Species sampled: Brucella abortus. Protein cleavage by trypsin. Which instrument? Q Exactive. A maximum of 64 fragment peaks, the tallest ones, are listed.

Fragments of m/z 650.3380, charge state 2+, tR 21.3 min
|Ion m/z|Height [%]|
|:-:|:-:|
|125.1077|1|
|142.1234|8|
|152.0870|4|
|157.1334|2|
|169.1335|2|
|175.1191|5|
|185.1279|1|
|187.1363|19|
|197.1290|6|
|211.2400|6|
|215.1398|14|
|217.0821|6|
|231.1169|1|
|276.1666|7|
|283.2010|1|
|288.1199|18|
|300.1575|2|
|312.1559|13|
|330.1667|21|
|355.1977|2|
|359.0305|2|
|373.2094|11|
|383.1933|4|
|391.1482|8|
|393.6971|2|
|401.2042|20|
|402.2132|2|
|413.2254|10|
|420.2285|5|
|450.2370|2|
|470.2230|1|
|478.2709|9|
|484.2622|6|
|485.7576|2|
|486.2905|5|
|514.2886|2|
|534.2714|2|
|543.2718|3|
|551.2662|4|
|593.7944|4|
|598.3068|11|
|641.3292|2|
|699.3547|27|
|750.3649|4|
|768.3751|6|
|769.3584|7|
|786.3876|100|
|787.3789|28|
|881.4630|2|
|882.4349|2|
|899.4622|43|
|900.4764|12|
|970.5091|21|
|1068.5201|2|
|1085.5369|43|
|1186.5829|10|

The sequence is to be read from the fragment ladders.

Precursor m/z 650.3380, charge 2+, neutral mass 1298.661 Da.

From the C-terminus, the y series, with water plus one proton (19.018) as its origin:
y1 175.1191: +156.1013 = R
y2 276.1666: +101.0475 = T
y3 413.2254: +137.0588 = H
y4 484.2622: +71.0368 = A
y5 598.3068: +114.0446 = N
y6 699.3547: +101.0479 = T
y7 786.3876: +87.0329 = S
y9 970.5091: +184.1215 = perhaps A + L/I (order unknown)
y10 1085.5369: +115.0278 = D
y11 1186.5829: +101.0460 = T
Delta mass, final y ion to intact peptide (MH+): 113.09 = L/I

Here is the b series, read from the N-terminus and starting from a proton (1.007):
b2 215.1398: +214.1325 = perhaps L/I + T (order unknown)
b3 330.1667: +115.0269 = D
b4 401.2042: +71.0375 = A
b5 514.2886: +113.0844 = L/I

Answer: the peptide is LTDALSTNAHTR, with calculated mass 1298.658 Da. Caveat: nothing in these steps tells L from I.

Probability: 0.99
Assignments: 157.1334 int(AL-28) | 175.1191 y1 | 185.1279 int(AL) | 197.1290 b2-18 | 215.1398 b2 | 217.0821 int(TD) | 276.1666 y2 | 288.1199 int(TDA) | 300.1575 int(DAL) | 312.1559 b3-18 | 330.1667 b3 | 373.2094 a4 | 383.1933 b4-18 | 393.6971 y7^2+ | 401.2042 b4 | 413.2254 y3 | 450.2370 y8^2+ | 484.2622 y4 | 485.7576 y9^2+ | 486.2905 a5 | 514.2886 b5 | 534.2714 y10-18^2+ | 543.2718 y10^2+ | 593.7944 y11^2+ | 598.3068 y5 | 641.3292 parent-18^2+ | 699.3547 y6 | 768.3751 y7-18 | 769.3584 y7-17 | 786.3876 y7 | 881.4630 y8-18 | 970.5091 y9 | 1085.5369 y10 | 1186.5829 y11